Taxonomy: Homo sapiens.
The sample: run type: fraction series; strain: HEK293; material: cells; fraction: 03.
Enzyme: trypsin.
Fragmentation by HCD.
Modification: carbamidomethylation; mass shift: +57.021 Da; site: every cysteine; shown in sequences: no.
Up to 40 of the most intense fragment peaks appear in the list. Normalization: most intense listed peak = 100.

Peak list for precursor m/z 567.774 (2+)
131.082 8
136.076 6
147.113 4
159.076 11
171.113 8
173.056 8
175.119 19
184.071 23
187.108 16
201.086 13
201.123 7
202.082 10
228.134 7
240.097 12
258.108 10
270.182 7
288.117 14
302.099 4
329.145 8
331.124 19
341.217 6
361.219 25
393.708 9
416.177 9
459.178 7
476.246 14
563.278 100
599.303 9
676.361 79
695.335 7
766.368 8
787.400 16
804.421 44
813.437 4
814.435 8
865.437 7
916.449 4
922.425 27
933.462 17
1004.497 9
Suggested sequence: (+43.01)-SAEQISDSVR (confident, 99%)
Chemical formula: C44H75N15O20
Calculated mass: 1133.5313 Da
Explained intensity: 73%
Protein match: Protein SCO2 homolog, mitochondrial (SCO2, O43819)
Location: 246-255
Protein's organism: Homo sapiens
Precursor neutral mass: 1133.533 Da
Stretches of unproven order: S8-V9
Explained peaks: y(1) 175.119, b(2)-18 184.071, int(SV) 187.108, int(AE) 201.086, int(IS) 201.123, b(2) 202.082, int(EQ-18) 240.097, int(EQ) 258.108, int(AEQ) 329.145, b(3) 331.124, y(3) 361.219, y(7)-18^2 393.708, b(4) 459.178, y(4) 476.246, y(5) 563.278, y(6) 676.361, y(7)-17 787.400, y(7) 804.421, y(8) 933.462, y(9) 1004.497